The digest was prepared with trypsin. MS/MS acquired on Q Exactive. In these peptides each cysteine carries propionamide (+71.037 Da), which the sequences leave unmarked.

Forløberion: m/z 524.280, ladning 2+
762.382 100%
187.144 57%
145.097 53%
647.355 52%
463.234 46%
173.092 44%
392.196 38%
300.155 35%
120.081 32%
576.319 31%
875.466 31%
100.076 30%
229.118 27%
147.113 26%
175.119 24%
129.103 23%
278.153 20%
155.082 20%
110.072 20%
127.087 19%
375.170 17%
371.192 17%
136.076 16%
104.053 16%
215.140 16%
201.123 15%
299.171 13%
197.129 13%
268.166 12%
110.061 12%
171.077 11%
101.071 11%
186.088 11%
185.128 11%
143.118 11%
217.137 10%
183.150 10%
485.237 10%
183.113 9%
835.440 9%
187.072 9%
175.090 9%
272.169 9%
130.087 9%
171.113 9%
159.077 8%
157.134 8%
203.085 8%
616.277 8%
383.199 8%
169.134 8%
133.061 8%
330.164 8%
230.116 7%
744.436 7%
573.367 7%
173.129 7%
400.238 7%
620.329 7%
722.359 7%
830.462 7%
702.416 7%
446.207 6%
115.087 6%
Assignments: 104.053 = Imm-M | 129.103 = y1-H2O+ | 130.087 = y1-NH3+ | 145.097 = a2+ | 147.113 = y1+ | 155.082 = b2-H2O+ | 157.134 = int. AL-CO | 159.077 = int. DA-CO | 173.092 = b2+ | 185.128 = int. AL | 186.088 = int. AN | 187.072 = int. DA | 187.144 = int. TI-CO | 197.129 = int. TI-H2O | 201.123 = int. ID-CO | 215.140 = int. TI | 229.118 = int. ID | 268.166 = b3-H2O+ | 278.153 = y2+ | 299.171 = int. LAN | 300.155 = int. IDA | 330.164 = int. TID | 371.192 = int. DALA | 375.170 = y3-NH3+ | 392.196 = y3+ | 446.207 = y4-NH3+ | 463.234 = y4+ | 576.319 = y5+ | 647.355 = y6+ | 762.382 = y7+ | 875.466 = y8+
Best hit: ATIDALANMK (99%)
Molecular formula: C44H78N12O15S; Calculated mass: 1046.5430 Da; Stretches of unproven order: A1-T2